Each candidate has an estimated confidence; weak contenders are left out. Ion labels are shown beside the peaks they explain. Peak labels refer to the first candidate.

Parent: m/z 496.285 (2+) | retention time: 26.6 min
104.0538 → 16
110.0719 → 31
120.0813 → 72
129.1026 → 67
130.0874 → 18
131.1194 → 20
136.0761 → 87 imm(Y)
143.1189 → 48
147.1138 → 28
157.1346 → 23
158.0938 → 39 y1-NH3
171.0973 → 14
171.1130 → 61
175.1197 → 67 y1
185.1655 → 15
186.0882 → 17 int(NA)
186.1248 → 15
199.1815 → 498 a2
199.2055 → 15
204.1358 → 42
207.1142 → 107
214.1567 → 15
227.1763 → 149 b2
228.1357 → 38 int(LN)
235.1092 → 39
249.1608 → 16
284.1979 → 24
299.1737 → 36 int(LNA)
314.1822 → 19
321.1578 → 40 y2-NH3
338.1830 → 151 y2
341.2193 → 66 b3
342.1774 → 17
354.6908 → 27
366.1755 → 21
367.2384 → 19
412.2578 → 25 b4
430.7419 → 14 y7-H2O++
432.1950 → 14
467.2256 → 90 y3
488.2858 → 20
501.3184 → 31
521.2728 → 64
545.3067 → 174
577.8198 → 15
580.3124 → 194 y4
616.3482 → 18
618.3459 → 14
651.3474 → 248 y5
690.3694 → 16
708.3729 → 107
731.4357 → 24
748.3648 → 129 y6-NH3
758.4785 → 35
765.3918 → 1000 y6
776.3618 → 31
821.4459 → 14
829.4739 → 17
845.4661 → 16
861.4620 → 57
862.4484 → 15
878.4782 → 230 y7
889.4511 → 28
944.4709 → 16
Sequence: LLNALEYR
Probability correct: 99%
PTMs: none; Molecular formula: C45H74N12O13; Calculated mass: 990.5498 Da; Backbone bonds with an ion: 7 of 7; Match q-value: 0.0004; Residues whose order the peaks leave open: none

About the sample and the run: Recorded for this sample: material: cells; genotype: wild type; treatment: electron donor: methanol; dose: 20 mM; medium: sulfate basal medium with cobalt and vitamin B12; time: mid-exponential phase. Digestion protease: trypsin. Acquired on Orbitrap Exploris 480 with HCD.